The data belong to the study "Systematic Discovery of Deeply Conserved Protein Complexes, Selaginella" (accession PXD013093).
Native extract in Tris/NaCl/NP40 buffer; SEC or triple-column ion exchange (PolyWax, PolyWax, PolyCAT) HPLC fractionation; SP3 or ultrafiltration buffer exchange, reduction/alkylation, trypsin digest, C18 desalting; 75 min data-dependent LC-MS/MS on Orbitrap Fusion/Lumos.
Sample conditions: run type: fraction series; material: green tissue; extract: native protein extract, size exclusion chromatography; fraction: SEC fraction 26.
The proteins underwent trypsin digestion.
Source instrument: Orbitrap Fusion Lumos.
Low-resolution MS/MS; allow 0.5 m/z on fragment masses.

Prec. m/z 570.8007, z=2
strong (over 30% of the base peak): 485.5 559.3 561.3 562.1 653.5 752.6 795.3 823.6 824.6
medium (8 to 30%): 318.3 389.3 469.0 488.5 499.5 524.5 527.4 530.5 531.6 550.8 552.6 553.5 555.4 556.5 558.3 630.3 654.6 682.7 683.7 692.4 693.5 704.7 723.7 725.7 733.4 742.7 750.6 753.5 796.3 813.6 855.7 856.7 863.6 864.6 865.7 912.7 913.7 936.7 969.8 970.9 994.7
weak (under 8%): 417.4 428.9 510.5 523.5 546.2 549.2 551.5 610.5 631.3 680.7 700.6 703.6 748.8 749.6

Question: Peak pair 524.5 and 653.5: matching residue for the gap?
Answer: The difference is 129.0, which corresponds to glutamate (E), residue mass 129.0.

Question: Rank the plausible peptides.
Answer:
#1 FGIAVEDVYK: 99%

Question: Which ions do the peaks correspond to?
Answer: 318.3 (b3), 389.3 (b4), 469.0 (y8(2+)), 488.5 (b5), 524.5 (y4), 562.1 (parent-H2O(2+)), 653.5 (y5), 654.6 (y5+i), 752.6 (y6), 753.5 (y6+i), 813.6 (b8-H2O), 823.6 (y7), 824.6 (y7+i), 936.7 (y8), 994.7 (b9)

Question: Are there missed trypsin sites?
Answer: None present.

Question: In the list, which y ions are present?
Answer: y4, y5, y6, y7 and y8.

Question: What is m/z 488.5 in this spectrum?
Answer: Ion: b5. m/z: 488.5. Corresponds to the first 5 residues (FGIAV), charge 1+.